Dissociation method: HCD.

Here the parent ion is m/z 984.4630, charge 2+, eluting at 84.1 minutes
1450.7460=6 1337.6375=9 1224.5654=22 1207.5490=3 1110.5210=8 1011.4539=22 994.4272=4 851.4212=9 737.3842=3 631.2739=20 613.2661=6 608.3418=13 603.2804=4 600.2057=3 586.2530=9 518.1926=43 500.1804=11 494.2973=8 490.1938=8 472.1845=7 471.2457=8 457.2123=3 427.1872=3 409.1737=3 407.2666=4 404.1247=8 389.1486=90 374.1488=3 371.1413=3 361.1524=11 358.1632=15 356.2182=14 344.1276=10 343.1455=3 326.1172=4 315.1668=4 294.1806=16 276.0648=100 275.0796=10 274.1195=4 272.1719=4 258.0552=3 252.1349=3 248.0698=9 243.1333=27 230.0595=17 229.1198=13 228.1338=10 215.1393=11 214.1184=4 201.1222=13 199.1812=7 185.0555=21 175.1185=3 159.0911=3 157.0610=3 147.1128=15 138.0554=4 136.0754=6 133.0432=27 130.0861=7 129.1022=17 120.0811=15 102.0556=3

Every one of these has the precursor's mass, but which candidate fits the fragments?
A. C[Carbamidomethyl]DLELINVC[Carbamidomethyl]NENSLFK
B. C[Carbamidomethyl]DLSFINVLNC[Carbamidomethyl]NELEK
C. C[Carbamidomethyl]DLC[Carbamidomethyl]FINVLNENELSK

C[Carbamidomethyl]DLELINVC[Carbamidomethyl]NENSLFK, candidate A. Number of matched b and y ions: 16 for A, 3 for B and 3 for C.

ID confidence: secure
Assignments:
- 102.0556: immonium E
- 120.0811: immonium F
- 129.1022: y1-H2O
- 130.0861: y1-NH3
- 133.0432: a1
- 147.1128: y1
- 201.1222: SL internal
- 214.1184: NV internal
- 215.1393: LE-CO internal
- 228.1338: IN internal
- 229.1198: DL internal
- 243.1333: LE internal
- 248.0698: a2
- 258.0552: b2-H2O
- 275.0796: C[Carbamidomethyl]N internal
- 276.0648: b2
- 294.1806: y2
- 315.1668: NSL internal
- 356.2182: LEL internal
- 358.1632: DLE internal
- 361.1524: a3
- 371.1413: b3-H2O
- 374.1488: NVC[Carbamidomethyl] internal
- 389.1486: b3
- 404.1247: C[Carbamidomethyl]NE internal
- 407.2666: y3
- 471.2457: DLEL internal
- 490.1938: a4
- 494.2973: y4
- 500.1804: b4-H2O
- 518.1926: b4
- 603.2804: a5
- 608.3418: y5
- 613.2661: b5-H2O
- 631.2739: b5
- 737.3842: y6
- 851.4212: y7
- 994.4272: y8-NH3
- 1011.4539: y8
- 1110.5210: y9
- 1207.5490: y10-NH3
- 1224.5654: y10
- 1337.6375: y11
- 1450.7460: y12